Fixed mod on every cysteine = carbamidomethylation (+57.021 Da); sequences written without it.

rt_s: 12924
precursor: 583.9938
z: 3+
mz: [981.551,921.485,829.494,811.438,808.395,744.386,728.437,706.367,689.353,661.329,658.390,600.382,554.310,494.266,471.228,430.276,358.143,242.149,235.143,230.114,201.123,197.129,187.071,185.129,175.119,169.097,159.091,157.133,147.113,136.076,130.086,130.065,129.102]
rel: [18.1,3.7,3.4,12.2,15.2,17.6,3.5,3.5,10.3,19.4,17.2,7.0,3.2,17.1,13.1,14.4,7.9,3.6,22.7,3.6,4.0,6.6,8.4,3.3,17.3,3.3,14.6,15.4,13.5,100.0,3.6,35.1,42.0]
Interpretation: RLEFDFITQAVAIAR
Confidence: firm
Mods: none; Theoretical neutral mass: 1748.9574 Da; Explained intensity: 22%; Bond coverage: 8 of 14; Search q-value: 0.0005; Protein: Isoquinoline 1-oxidoreductase, beta subunit (PP_2478, Q88K15); Order not fixed by the main ion series: R1-L2, E3-D5, A10-V11, A12-A14
Peak identities: 175.12 y1, 242.15 internal AVA, 430.28 y4, 494.27 y13 3+, 600.38 y6, 661.33 b5, 728.44 y7, 808.40 b6, 829.49 y8, 921.49 b7

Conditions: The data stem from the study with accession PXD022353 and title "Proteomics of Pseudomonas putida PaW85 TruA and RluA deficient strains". The sample was taken from Pseudomonas putida KT2440. Experimental condition: strain: PaW85 (KT2440 isogenic); material: whole cells; genotype: truA deletion; medium: M9 glucose + casamino acids; time: mid-log phase. The sample was digested using trypsin. The mass spectrometer used for acquisition was LTQ Orbitrap XL.